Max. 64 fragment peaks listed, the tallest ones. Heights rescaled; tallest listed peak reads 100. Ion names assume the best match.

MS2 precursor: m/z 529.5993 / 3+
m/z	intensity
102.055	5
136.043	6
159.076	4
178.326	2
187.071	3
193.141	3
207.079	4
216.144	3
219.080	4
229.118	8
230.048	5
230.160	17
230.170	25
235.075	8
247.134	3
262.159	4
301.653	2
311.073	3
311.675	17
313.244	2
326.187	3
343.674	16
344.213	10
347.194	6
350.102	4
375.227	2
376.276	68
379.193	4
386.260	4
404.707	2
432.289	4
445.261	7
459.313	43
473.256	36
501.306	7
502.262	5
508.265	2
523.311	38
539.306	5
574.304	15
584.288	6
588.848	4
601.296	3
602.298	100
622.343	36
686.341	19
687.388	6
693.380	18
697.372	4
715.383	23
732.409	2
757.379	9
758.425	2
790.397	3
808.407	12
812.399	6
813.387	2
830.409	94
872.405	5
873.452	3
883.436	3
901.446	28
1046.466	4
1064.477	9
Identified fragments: {"y_1": 376.276, "y_2": 523.311, "y_2^2": 262.159, "y_3": 686.341, "y_3^2": 343.674, "y_4": 757.379, "y_4^2": 379.193, "y_5": 872.405, "b_1": 344.213, "b_2": 473.256, "b_3": 602.298, "b_4": 715.383, "b_5": 830.409, "b_6": 901.446, "b_7": 1064.477, "y_2-CH4SO": 459.313, "y_2-CH4SO^2": 230.160, "y_3-CH4SO": 622.343, "y_3-CH4SO^2": 311.675, "y_4-CH4SO": 693.380, "y_4-CH4SO^2": 347.194, "y_5-CH4SO": 808.407, "b_3-H2O": 584.288, "b_4-H2O": 697.372, "b_5-H2O": 812.399, "b_5-NH3": 813.387, "b_6-H2O": 883.436, "b_7-H2O": 1046.466, "a_2": 445.261, "a_3": 574.304, "a_4": 687.388, "a_6": 873.452, "parent-CH4SO^3": 508.265, "internal DA-CO": 159.076, "internal DA": 187.071, "internal AM[Dioxidation]-CO": 207.079, "internal LD": 229.118, "internal AM[Dioxidation]": 235.075, "internal M[Dioxidation]M[Oxidation]": 311.073, "internal DAM[Dioxidation]": 350.102, "immonium E": 102.055, "whole tag": 230.170}
Sequence: [TMT6plex]-NEELDAM[Dioxidation]M[Oxidation]K[TMT6plex]
Match confidence: 90%
PTMs: a TMT 6/10/11-plex tag on the N-terminus, dioxidation on M7, oxidation on M8 and a TMT 6/10/11-plex tag on K9
Calculated mass: 1585.7733 Da
Mass error: +1.7 ppm
Explained intensity: 90%
Bonds covered: 8 of 8
Order not shown by the fragments: none

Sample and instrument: The biological source of the sample is Mus musculus. Enzyme: trypsin. Recorded on Orbitrap Fusion Lumos.